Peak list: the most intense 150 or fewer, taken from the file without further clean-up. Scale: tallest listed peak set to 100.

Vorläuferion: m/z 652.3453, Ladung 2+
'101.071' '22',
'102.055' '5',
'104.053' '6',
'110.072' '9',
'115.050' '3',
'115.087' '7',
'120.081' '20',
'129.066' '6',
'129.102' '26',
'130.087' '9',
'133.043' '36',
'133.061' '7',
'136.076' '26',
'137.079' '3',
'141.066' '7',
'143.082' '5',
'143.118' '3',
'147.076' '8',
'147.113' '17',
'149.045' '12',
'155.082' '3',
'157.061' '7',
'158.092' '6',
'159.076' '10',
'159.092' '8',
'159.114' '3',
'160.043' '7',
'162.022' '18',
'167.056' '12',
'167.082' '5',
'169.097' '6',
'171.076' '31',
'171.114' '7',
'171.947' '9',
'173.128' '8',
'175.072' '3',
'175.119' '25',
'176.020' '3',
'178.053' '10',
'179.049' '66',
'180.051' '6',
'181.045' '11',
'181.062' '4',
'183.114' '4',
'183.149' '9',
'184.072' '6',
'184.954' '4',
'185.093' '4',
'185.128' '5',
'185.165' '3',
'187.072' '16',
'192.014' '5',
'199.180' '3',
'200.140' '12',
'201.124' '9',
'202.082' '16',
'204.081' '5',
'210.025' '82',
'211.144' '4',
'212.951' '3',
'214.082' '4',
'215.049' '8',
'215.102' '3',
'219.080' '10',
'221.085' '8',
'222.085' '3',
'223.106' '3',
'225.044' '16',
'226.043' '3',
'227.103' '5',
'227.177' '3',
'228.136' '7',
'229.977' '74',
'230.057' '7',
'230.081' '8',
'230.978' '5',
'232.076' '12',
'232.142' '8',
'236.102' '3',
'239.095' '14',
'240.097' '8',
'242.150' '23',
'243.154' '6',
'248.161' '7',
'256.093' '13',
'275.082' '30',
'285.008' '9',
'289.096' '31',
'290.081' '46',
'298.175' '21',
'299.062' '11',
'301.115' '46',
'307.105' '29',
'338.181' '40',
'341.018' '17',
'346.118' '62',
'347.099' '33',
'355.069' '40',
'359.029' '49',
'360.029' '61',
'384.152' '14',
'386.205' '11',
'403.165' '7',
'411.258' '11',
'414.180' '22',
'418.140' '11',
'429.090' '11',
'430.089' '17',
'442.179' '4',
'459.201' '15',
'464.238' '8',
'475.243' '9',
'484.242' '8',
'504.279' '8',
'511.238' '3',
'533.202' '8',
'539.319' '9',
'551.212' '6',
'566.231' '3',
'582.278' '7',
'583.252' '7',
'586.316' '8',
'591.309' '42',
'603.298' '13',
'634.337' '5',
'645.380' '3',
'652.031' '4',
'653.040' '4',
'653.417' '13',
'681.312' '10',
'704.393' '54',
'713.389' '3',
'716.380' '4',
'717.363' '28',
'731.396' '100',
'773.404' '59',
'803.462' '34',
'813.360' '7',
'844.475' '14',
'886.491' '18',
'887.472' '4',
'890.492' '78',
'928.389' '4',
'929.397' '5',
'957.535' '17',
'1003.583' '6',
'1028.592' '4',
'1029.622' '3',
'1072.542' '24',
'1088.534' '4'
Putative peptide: ADNLSVISLSER
Match confidence: confident, 99%
PTMs: none
Mass error: -1.5 ppm
Intensity explained: 15%
Bond coverage: 8 of 11
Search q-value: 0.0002
Order not fixed by the main ion series: A1-D2, L9-E11
Ions assigned: 175.12 = y1 +R, 504.28 = y4 +LSE, 591.31 = y5 +S, 704.39 = y6 +I, 803.46 = y7 +V, 890.49 = y8 +S, 1003.58 = y9 +L, 187.07 = b2 +AD, 301.12 = b3 +N, 713.39 = b7, 158.09 = y1-NH3, 159.08 = a2, 102.06 = E immonium

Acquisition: Enzymatic digestion was performed using trypsin. These spectra were measured on Orbitrap Fusion. Fragments with a clear isotope pattern were recalculated as singly charged ions.